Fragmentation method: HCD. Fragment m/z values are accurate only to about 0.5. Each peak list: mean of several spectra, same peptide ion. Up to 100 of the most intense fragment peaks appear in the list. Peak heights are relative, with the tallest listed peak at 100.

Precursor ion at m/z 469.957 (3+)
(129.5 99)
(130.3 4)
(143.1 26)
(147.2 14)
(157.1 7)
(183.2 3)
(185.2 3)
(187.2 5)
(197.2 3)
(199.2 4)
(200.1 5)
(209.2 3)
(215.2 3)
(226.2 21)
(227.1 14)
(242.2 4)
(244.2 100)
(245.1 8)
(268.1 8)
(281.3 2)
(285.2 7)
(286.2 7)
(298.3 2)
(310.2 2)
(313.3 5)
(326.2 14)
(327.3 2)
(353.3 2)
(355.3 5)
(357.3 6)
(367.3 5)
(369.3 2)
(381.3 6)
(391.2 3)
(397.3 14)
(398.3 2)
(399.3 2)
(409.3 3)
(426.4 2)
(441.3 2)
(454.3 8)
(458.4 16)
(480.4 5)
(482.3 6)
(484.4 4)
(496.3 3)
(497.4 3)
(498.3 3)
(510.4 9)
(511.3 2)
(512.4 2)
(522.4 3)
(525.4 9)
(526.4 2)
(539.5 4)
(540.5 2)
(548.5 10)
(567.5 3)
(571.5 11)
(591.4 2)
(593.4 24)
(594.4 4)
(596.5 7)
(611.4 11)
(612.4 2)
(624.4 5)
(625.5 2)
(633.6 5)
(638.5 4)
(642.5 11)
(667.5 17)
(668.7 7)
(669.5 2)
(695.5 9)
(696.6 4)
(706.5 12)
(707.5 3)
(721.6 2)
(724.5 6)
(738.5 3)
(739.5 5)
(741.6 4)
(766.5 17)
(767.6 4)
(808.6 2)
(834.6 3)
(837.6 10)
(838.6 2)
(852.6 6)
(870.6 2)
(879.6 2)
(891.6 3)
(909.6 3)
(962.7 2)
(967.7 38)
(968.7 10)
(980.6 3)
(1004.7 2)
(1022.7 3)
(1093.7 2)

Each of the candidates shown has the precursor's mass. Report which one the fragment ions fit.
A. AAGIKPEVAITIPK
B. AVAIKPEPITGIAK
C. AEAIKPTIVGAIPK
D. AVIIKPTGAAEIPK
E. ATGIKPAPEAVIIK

A
The counts of b and y ions that match are 21 for A, 7 for B, 8 for C, 9 for D and 4 for E.

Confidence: confident
Peak labels: 143.1 is b2 | 147.2 is y1 | 200.1 is b3 | 226.2 is y2-H2O | 244.2 is y2 | 313.3 is b4 | 357.3 is y3 | 441.3 is b5 | 458.4 is y4 | 484.4 is y9^2 | 510.4 is a6 | 548.5 is y10^2 | 571.5 is y5 | 633.6 is y12^2 | 642.5 is y6 | 667.5 is b7 | 668.7 is b7+i | 741.6 is y7 | 766.5 is b8 | 767.6 is b8+i | 837.6 is b9 | 838.6 is b9+i | 870.6 is y8 | 967.7 is y9 | 968.7 is y9+i